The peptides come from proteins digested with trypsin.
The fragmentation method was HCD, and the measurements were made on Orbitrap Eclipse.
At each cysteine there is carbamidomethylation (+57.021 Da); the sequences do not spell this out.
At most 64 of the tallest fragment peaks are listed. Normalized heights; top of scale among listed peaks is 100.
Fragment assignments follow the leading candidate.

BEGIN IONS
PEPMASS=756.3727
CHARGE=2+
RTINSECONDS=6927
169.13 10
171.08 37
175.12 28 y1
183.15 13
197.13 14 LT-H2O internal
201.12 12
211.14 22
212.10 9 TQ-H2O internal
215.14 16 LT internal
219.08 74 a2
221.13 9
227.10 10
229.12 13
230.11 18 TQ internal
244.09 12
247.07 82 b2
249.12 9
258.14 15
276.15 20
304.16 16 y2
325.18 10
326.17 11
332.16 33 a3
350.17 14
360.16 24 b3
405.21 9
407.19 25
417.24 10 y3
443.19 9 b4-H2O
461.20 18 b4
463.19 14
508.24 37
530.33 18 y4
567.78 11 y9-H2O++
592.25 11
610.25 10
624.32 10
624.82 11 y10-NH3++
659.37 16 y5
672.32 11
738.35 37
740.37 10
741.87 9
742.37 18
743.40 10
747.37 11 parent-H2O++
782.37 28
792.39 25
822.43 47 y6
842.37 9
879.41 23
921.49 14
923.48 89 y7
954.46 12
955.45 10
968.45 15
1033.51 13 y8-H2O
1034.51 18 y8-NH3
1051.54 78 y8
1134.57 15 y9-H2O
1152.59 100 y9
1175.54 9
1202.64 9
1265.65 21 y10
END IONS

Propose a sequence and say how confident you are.
DMLTQTYELIER - 99%